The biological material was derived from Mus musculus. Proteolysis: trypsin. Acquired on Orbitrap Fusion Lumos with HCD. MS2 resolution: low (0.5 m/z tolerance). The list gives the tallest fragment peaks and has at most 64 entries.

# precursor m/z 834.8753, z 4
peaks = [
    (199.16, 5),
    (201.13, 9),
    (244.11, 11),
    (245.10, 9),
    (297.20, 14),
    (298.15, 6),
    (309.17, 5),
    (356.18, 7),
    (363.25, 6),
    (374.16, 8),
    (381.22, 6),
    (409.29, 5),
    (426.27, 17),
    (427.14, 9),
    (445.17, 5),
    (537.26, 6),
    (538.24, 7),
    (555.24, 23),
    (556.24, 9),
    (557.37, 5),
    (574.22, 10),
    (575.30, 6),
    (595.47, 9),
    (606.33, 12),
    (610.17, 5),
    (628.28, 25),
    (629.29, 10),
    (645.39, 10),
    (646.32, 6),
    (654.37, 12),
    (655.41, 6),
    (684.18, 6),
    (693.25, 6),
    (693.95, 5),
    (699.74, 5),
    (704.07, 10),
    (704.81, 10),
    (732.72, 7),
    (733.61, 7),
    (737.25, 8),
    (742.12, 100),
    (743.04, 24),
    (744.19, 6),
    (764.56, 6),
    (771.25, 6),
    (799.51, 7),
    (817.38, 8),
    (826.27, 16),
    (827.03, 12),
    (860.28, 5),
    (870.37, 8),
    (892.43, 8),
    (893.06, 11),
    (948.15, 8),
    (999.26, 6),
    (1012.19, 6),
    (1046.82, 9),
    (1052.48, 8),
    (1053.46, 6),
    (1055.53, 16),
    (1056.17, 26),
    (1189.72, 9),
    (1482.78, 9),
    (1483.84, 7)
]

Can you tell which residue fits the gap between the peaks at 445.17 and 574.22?
Delta = 129.05; match: glutamate (E) (residue mass 129.04).

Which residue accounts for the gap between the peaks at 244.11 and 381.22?
The spacing of 137.11 matches histidine (H), whose residue mass is 137.06.

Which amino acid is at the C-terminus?
K, that is, lysine.

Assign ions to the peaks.
y(2) +PK 244.11, y(3) +H 381.22, y(5) +PQ 606.33, y(7) +SA 764.56, y(10) +SSN 1052.48, y(11) +H 1189.72, y(14) +PPV 1482.78, y(14)^2 742.12, y(15)^2 +D 799.51, y(17)^2 +GE 892.43, y(20)^2 +PTQ 1055.53, y(20)^3 704.07, b(3) +EDE 374.16, b(4) +A 445.17, b(5) +E 574.22, b(8) +PAQ 870.37, b(9) +E 999.26, y(3)-H2O 363.25, b(3)-H2O 356.18, y(11)^2 or y(17)^3 595.47, y(10) isotope 1053.46, y(14) isotope 1483.84

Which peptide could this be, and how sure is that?
EDEAEPAQEEVPTQGEDPPVHSSNSAPQHPK (0.99)

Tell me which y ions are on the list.
y2, y3, y5, y7, y10, y11, y14, y15, y17 and y20.

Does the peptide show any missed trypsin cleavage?
No, none.

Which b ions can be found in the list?
b3, b4, b5, b8 and b9.

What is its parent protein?
Myosin XVB (Myo15b, I7HPW8), residues 2040 to 2070.